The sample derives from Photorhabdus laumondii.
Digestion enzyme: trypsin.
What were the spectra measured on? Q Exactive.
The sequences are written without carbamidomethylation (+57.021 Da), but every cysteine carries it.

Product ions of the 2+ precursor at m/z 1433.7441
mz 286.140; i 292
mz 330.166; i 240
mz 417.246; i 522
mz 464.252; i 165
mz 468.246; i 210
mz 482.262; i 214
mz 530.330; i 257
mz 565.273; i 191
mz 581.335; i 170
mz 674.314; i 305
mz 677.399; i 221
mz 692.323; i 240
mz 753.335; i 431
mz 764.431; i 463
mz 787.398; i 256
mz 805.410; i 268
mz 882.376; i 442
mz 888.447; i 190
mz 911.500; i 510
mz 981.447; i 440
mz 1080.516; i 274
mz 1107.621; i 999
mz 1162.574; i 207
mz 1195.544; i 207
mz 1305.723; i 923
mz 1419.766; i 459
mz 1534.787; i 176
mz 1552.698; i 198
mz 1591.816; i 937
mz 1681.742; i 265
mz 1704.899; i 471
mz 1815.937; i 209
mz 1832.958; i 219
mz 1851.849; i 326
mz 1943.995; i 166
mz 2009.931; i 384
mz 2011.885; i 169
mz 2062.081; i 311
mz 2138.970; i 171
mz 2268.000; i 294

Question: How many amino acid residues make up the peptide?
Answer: Residues: 26.

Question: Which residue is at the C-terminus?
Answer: The residue is lysine (K).

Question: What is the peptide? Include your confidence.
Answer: TIDFSQLTQQLGDNPTPVFSFLGNVK (strong, 90%)

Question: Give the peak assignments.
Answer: y(4) 417.246; y(5) 530.330; y(6) 677.399; y(7) 764.431; y(8) 911.500; y(10) 1107.621; y(12) 1305.723; y(13) 1419.766; y(14) 1534.787; y(15) 1591.816; y(16) 1704.899; y(17) 1832.958; y(19) 2062.081; b(3) 330.166; b(6) 692.323; b(7) 805.410; b(10) 1162.574; y(17)-NH3 1815.937; y(18)-NH3 1943.995; b(6)-H2O 674.314; b(7)-H2O 787.398; b(8)-H2O 888.447
Apparently also in the isolation window: EGVITVEEGTGLEDELDVVEGMQFDR [z=2] - b(3) 286.140; y(4) 565.273; y(6) 753.335; y(7) 882.376; y(8) 981.447; y(9) 1080.516; y(10) 1195.544; y(13) 1552.698; y(14) 1681.742; y(16) 1851.849; y(18) 2009.931; y(19) 2138.970; y(20) 2268.000